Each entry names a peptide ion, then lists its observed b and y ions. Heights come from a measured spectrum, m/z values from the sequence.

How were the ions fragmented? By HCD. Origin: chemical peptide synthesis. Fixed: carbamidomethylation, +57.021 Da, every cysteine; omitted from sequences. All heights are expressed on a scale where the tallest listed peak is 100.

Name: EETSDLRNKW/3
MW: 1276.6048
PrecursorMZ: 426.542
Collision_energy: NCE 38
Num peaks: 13
205.097 62 y1
259.092 10 b2
302.172 3 y4++
333.192 13 y2
358.714 100 y5++
416.227 26 y6++
447.235 5 y3
459.743 64 y7++
510.267 21 y8++
603.336 36 y4
716.420 69 y5
831.447 44 y6
918.479 28 y7

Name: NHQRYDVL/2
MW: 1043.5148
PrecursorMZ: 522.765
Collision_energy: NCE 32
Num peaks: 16
132.102 13 y1
231.170 7 y2
252.109 35 b2
268.638 4 b4++
350.170 3 b5++
380.168 3 b3
407.683 100 b6++
457.217 19 b7++
465.743 34 y7++
536.269 3 b4
665.362 13 y5
699.332 2 b5
793.420 57 y6
814.359 33 b6
913.427 8 b7
930.479 2 y7

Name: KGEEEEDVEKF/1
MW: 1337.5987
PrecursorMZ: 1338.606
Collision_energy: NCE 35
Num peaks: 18
186.124 2 b2
294.181 9 y2
315.166 9 b3
423.224 4 y3
444.209 13 b4
522.292 5 y4
573.251 20 b5
637.319 8 y5
702.294 34 b6
766.362 9 y6
817.321 100 b7
895.404 8 y7
916.389 63 b8
1024.447 5 y8
1045.432 54 b9
1153.490 2 y9
1173.527 39 b10
1210.511 7 y10

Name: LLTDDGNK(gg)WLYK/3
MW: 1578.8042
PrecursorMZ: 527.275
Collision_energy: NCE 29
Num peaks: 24
147.113 44 y1
227.175 42 b2
310.176 72 y2
328.223 2 b3
423.260 32 y3
426.242 3 y5++
443.250 1 b4
483.264 6 y6++
511.775 8 y7++
558.277 2 b5
569.288 25 y8++
609.340 43 y4
626.801 21 y9++
677.325 100 y10++
729.341 1 b7
733.867 30 y11++
851.477 15 y5
965.520 8 y6
971.479 1 b8
1022.542 17 y7
1137.569 17 y8
1157.559 2 b9
1252.596 11 y9
1353.643 2 y10

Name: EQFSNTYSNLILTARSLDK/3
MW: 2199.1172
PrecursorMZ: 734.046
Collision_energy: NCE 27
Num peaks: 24
147.113 7 y1
258.108 33 b2
262.140 5 y2
395.725 2 y7++
405.177 5 b3
452.267 5 y8++
462.256 3 y4
508.809 4 y9++
565.351 2 y10++
618.357 4 y5
622.372 4 y11++
665.888 31 y12++
747.420 46 y13++
790.442 17 y7
797.944 54 y14++
854.965 53 y15++
898.481 100 y16++
903.526 27 y8
972.015 88 y17++
1016.610 15 y9
1129.694 4 y10
1243.737 3 y11
1330.769 7 y12
1493.832 1 y13

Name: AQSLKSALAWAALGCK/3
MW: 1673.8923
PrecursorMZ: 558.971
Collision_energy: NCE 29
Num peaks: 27
147.113 21 y1
200.103 21 b2
287.135 6 b3
307.143 9 y2
310.165 4 y6++
343.695 3 b7++
364.165 42 y3
403.205 13 y7++
435.756 5 b9++
477.249 44 y4
528.314 5 b5
528.795 13 b10++
530.784 3 y10++
548.286 98 y5
564.314 12 b11++
599.833 3 b12++
619.323 100 y6
638.348 8 y12++
686.383 14 b7
738.406 26 y14++
799.467 24 b8
805.403 46 y7
870.504 63 b9
876.440 18 y8
1056.584 6 b10
1147.593 5 y11
1198.658 3 b12